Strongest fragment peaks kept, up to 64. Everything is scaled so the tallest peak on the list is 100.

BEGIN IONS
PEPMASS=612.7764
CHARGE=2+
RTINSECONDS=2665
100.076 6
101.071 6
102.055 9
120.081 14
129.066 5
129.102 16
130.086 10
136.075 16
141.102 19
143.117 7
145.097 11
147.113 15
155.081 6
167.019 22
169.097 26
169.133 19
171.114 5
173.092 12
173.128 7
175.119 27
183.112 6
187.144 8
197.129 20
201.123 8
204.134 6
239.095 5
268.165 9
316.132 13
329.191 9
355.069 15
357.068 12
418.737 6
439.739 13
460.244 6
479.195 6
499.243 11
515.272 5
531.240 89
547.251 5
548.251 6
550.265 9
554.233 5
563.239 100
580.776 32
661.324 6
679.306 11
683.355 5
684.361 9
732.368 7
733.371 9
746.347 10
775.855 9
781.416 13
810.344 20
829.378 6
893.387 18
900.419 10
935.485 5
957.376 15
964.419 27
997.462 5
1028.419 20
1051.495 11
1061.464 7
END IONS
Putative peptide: VPAM[+15.9949]MELM[+15.9949]DR
Certainty: 95%
Lower-ranked matches: n/a
Mods: oxidation on M4 and oxidation on M8; Theoretical neutral mass: 1223.5349 Da; Precursor mass error: +2.8 ppm; Matched intensity: 52%; Cleavages seen: 7 of 9
Peak assignments:
175.119,y1+
550.265,y4+
679.306,y5+
810.344,y6+
957.376,y7+
479.195,y7++
1028.419,y8+
563.239,y9++
197.129,b2+
268.165,b3+
746.347,y6-CH4SO+
893.387,y7-CH4SO+
964.419,y8-CH4SO+
531.240,y9-CH4SO++
554.233,y9-H2O++
169.133,a2+
580.776,precursor-CH4SO++
316.132,internal PAM[+15.9949]
102.055,imm. E

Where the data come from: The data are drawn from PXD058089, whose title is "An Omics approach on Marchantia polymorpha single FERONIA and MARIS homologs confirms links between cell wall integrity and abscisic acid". In terms of species, the sample is from Marchantia polymorpha. The peptides result from digestion with trypsin. Run on Q Exactive Plus, fragmented with HCD.